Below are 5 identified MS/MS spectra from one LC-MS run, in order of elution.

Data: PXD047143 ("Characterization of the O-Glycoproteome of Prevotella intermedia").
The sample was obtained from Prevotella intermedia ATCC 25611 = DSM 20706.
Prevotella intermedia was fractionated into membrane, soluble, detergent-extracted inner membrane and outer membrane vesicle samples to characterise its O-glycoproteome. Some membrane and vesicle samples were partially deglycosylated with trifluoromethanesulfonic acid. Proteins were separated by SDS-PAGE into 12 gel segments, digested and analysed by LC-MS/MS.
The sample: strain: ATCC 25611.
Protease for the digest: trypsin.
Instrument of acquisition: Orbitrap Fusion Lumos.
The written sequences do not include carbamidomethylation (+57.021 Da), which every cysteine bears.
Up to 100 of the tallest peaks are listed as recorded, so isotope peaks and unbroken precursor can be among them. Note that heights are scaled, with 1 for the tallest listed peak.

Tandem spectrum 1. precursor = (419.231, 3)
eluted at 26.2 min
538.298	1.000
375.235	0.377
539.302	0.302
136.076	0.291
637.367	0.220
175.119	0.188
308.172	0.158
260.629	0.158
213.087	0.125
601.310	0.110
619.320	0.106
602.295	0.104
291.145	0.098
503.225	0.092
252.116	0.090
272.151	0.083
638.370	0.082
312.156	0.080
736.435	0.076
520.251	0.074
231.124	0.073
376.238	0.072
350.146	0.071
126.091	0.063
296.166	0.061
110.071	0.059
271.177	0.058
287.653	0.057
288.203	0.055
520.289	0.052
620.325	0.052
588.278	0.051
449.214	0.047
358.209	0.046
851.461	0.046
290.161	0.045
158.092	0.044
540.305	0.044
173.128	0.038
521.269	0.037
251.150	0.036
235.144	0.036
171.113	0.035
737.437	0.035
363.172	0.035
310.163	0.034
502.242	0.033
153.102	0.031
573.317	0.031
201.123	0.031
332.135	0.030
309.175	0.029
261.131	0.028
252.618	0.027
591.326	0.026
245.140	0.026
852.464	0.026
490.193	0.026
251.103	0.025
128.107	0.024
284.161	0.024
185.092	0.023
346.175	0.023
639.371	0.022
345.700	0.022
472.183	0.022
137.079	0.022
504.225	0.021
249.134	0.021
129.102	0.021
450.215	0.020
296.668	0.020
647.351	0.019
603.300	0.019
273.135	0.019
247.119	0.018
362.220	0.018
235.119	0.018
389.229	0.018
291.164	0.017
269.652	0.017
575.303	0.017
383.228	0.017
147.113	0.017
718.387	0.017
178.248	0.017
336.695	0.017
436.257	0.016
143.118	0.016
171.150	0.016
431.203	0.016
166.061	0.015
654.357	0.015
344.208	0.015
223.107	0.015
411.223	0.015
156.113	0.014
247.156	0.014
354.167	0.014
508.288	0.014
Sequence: (ac)-KHPDVVYSLR, probability 0.90
Monoisotopic mass: 1254.6721 Da
Intensity explained: 82%
Bonds covered: 9 of 9
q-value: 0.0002
Peak assignments: 538.298 y4; 375.235 y3; 539.302 y4 isotope; 136.076 imm. Y; 637.367 y5; 175.119 y1; 308.172 b2; 260.629 b4 2+; 213.087 PD internal; 601.310 b5-H2O; 619.320 b5; 602.295 b5-NH3; 291.145 b2-NH3; 503.225 b4-NH3; 252.116 b4-NH3 2+; 638.370 y5 isotope; 312.156 PDV internal; 736.435 y6; 520.251 b4; 376.238 y3 isotope; 350.146 HPD internal; 110.071 imm. H; 271.177 y2-NH3; 288.203 y2; 520.289 y4-H2O; 620.325 b5 isotope; 449.214 HPDV internal; 358.209 y3-NH3; 851.461 y7; 290.161 b2-H2O; 158.092 y1-NH3; 540.305 y4 2nd isotope; 173.128 SL-CO internal; 521.269 y4-NH3; 171.113 b1; 737.437 y6 isotope; 310.163 b5 2+; 502.242 b4-H2O; 201.123 SL internal; 309.175 b2 isotope; 261.131 b4 2+ isotope; 252.618 b4-NH3 2+ isotope; 591.326 a5; 852.464 y7 isotope; 251.103 YS internal; 185.092 PD-CO internal; 639.371 y5 2nd isotope; 137.079 imm. Y isotope; 504.225 b4-NH3 isotope; 450.215 HPDV internal isotope; 603.300 b5-NH3 isotope; 235.119 HP internal; 291.164 b2-H2O isotope; 269.652 y4 2+; 718.387 b6; 143.118 a1; 223.107 YS-CO internal; 411.223 PDVV internal

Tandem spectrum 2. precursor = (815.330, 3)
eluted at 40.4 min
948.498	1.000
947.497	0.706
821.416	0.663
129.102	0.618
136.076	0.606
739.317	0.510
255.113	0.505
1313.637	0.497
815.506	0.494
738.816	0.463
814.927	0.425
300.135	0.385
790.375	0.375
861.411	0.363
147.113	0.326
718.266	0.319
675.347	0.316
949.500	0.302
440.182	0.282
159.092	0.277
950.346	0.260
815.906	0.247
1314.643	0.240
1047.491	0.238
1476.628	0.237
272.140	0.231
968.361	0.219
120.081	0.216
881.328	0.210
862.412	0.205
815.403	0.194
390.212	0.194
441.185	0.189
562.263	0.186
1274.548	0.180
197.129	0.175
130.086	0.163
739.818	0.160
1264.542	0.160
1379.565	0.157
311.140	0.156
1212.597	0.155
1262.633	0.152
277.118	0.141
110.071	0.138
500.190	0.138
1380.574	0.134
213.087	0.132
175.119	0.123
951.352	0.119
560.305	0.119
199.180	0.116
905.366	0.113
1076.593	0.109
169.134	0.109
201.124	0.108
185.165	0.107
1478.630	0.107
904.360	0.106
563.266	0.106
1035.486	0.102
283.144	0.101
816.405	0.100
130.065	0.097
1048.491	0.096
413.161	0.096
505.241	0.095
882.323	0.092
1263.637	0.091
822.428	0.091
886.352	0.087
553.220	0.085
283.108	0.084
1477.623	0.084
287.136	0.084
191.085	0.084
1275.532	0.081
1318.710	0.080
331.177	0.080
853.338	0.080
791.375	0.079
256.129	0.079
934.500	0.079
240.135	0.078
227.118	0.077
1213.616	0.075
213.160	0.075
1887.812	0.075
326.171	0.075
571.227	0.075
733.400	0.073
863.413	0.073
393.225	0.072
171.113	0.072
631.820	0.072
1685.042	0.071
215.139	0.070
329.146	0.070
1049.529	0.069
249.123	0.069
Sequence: SMGHSAM(ox)YSPN(deam)GCWADLGDGWK, probability 0.90
Monoisotopic mass: 2442.9668 Da
Intensity explained: 44%
Bonds covered: 16 of 21
Peak assignments: 129.102 y1-H2O; 136.076 imm. Y; 739.317 y13 2+ isotope; 738.816 y13 2+; 790.375 y7; 861.411 y8; 147.113 y1; 718.266 b7; 675.347 y6; 159.092 imm. W; 950.346 b9-H2O; 1047.491 y9; 1476.628 y13; 968.361 b9; 881.328 b8; 862.412 y8 isotope; 390.212 y3; 562.263 y5; 130.086 y1-NH3; 739.818 y13 2+ 2nd isotope; 1264.542 y11; 1379.565 y12; 110.071 imm. H; 500.190 b5; 1380.574 y12 isotope; 951.352 b9-H2O isotope; 905.366 b9-CH4SO isotope; 1478.630 y13 2nd isotope; 904.360 b9-CH4SO; 563.266 y5 isotope; 1048.491 y9 isotope; 413.161 b4; 505.241 y4; 882.323 b8 isotope; 553.220 b6-H2O; 1477.623 y13 isotope; 191.085 a2; 853.338 a8; 791.375 y7 isotope; 571.227 b6; 863.413 y8 2nd isotope

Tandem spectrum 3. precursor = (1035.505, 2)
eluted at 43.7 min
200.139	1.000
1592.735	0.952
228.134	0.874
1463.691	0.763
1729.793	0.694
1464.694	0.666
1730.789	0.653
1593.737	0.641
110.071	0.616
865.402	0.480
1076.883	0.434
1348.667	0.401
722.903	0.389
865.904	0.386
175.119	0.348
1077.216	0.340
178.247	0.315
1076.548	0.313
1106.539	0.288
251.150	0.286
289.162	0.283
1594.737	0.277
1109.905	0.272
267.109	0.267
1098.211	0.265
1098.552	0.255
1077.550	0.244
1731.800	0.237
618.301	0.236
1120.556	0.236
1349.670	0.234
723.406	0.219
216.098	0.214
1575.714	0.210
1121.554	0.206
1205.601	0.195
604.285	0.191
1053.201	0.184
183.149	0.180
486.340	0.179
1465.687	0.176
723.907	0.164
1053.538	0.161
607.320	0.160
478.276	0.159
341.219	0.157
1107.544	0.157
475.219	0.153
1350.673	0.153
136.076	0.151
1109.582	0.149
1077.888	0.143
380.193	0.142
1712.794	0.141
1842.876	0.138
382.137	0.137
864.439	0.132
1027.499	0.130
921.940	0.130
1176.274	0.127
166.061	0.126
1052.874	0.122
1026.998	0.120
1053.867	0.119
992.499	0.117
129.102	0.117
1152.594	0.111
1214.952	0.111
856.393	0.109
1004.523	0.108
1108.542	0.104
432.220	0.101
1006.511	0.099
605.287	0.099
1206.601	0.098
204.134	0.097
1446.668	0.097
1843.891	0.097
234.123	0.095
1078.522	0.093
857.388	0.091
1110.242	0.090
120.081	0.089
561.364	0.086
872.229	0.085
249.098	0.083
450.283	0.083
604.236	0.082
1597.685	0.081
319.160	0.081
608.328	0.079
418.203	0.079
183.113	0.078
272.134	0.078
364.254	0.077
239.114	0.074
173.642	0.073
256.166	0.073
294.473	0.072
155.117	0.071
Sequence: NIIHEDE(me)VNQFLWENR, probability 0.90
Monoisotopic mass: 2068.9967 Da
Intensity explained: 62%
Bonds covered: 13 of 15
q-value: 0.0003
Peak assignments: 200.139 a2; 1592.735 y12; 228.134 b2; 1463.691 y11; 1729.793 y13; 1464.694 y11 isotope; 1730.789 y13 isotope; 1593.737 y12 isotope; 110.071 imm. H; 865.402 b7; 1348.667 y10; 175.119 y1; 1106.539 y8; 251.150 IH internal; 289.162 y2; 1594.737 y12 2nd isotope; 267.109 HE internal; 1731.800 y13 2nd isotope; 1349.670 y10 isotope; 1575.714 y12-NH3; 1205.601 y9; 604.285 y4; 1465.687 y11 2nd isotope; 607.320 b5; 478.276 b4; 341.219 b3; 1107.544 y8 isotope; 1350.673 y10 2nd isotope; 380.193 IHE internal; 1842.876 y14; 382.137 HED internal; 864.439 y6; 1027.499 precursor-NH3 2+ isotope; 921.940 y14 2+; 1026.998 precursor-NH3 2+; 992.499 y7; 856.393 y13-H2O 2+; 1108.542 y8 2nd isotope; 605.287 y4 isotope; 1206.601 y9 isotope; 1446.668 y11-NH3; 1843.891 y14 isotope; 1078.522 b9; 120.081 imm. F; 249.098 HE-H2O internal; 450.283 a4; 608.328 b5 isotope; 418.203 y3; 272.134 y2-NH3; 239.114 HE-CO internal

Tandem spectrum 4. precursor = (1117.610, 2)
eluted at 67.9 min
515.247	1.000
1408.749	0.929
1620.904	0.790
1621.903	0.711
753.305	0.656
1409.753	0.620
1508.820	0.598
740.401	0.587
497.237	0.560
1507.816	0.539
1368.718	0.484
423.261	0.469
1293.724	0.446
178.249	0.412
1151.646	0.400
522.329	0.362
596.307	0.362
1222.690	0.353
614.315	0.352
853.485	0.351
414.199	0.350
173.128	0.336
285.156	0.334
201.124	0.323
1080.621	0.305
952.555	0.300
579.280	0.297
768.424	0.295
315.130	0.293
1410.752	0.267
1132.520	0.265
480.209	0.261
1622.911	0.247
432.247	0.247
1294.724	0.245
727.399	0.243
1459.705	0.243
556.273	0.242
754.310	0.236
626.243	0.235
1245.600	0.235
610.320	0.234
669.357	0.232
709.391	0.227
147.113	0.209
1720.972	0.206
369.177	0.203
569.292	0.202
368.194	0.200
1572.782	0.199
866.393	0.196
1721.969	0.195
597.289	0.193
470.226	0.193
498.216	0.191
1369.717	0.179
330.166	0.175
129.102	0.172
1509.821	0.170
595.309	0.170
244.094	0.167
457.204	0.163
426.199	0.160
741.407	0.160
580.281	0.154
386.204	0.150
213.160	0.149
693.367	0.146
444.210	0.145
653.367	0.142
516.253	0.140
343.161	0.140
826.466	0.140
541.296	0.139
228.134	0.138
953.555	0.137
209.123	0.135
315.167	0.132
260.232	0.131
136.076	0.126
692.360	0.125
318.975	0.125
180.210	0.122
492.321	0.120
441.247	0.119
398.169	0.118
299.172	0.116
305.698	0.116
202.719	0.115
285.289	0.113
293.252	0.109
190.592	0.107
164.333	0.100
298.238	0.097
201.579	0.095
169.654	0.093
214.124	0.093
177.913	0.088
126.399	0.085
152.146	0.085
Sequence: TVENAVLVDAAAQVLSMVYLK, probability 0.99
Monoisotopic mass: 2233.2028 Da
Intensity explained: 62%
Bonds covered: 18 of 20
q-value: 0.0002
Specificity: one end was not made by the enzyme
Peak assignments: 515.247 b5; 1408.749 y13; 1620.904 y15; 1621.903 y15 isotope; 1409.753 y13 isotope; 1508.820 y14 isotope; 740.401 y6; 497.237 b5-H2O; 1507.816 y14; 423.261 y3; 1293.724 y12; 1151.646 y10; 522.329 y4; 596.307 b6-H2O; 1222.690 y11; 614.315 b6; 853.485 y7; 414.199 VENA internal; 173.128 a2; 285.156 NAV internal; 201.124 b2; 1080.621 y9; 952.555 y8; 315.130 ENA internal; 1410.752 y13 2nd isotope; 1622.911 y15 2nd isotope; 1294.724 y12 isotope; 727.399 b7; 709.391 b7-H2O; 147.113 y1; 597.289 b6-NH3; 498.216 b5-NH3; 330.166 b3; 129.102 y1-H2O; 1509.821 y14 2nd isotope; 244.094 EN internal; 426.199 b4-H2O; 741.407 y6 isotope; 213.160 VL internal; 444.210 b4; 653.367 y5; 516.253 b5 isotope; 343.161 VEN internal; 826.466 b8; 228.134 QV internal; 953.555 y8 isotope; 136.076 imm. Y; 299.172 AQV internal

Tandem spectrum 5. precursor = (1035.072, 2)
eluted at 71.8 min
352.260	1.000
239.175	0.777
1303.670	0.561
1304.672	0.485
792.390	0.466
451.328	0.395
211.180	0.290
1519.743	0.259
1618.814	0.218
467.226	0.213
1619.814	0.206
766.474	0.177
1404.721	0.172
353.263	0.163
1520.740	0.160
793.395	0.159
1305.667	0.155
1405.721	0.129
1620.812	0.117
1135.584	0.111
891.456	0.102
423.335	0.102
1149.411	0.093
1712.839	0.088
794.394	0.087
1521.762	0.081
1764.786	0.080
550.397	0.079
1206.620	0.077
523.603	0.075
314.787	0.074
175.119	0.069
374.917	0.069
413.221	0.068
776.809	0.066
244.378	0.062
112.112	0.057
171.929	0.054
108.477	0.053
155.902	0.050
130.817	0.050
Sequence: (+26)-VLLVVDTPAMLVPLDEYR, probability 0.90
Monoisotopic mass: 2068.1278 Da
Intensity explained: 88%
Bonds covered: 12 of 17
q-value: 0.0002
Peak assignments: 352.260 b3; 239.175 b2; 1303.670 y11; 1304.672 y11 isotope; 792.390 y6; 451.328 b4; 211.180 a2; 1519.743 y13; 1618.814 y14; 467.226 y3; 1619.814 y14 isotope; 766.474 b7; 1404.721 y12; 353.263 b3 isotope; 1520.740 y13 isotope; 793.395 y6 isotope; 1305.667 y11 2nd isotope; 1405.721 y12 isotope; 1620.812 y14 2nd isotope; 1135.584 y9; 891.456 y7; 423.335 a4; 794.394 y6 2nd isotope; 550.397 b5; 1206.620 y10; 175.119 y1; 413.221 PAML internal